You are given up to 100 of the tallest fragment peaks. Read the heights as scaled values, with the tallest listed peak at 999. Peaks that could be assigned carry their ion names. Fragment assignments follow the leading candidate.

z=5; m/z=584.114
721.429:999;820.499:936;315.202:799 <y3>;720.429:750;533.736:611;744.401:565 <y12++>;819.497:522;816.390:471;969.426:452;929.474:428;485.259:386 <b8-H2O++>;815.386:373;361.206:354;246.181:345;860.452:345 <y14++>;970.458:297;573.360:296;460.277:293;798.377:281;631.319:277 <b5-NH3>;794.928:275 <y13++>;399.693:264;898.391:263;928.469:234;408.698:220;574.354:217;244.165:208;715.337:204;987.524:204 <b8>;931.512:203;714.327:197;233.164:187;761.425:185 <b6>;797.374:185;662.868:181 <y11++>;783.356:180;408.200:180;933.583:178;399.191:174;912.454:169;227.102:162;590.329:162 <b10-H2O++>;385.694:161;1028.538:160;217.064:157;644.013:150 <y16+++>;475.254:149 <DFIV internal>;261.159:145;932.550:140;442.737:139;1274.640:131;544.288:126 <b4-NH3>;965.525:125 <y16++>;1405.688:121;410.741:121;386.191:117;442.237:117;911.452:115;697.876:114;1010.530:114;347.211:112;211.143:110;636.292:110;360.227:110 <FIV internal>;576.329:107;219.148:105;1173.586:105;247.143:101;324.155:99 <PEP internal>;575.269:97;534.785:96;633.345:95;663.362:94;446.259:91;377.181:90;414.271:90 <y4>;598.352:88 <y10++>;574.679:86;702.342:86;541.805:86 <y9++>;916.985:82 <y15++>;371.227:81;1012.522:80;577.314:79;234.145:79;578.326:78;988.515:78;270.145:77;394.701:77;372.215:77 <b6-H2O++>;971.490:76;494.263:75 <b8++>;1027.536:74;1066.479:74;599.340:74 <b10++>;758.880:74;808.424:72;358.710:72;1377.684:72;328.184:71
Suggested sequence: QYLRSLPEPLMTYELHRDFIVPAK
How sure: 90%
Chemical formula: C135H210N34O36S; Calculated mass: 2915.5368 Da; Explained intensity: 23%; Source protein: Rho GTPase-activating protein 10 (Arhgap10, Q6Y5D8); Protein's organism: Mus musculus

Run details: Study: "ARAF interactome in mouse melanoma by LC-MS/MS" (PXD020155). Sample source (organism): Mus musculus. Experimental condition: strain: NRAS-mutated mouse melanoma cells; material: cultured melanoma cells; medium: HAM F-12 with 10% fetal bovine serum; extract: anti-ARAF immunoprecipitation, on-bead tryptic digest. The protease used was trypsin. The spectra come from Q Exactive HF-X, and fragmentation was by HCD.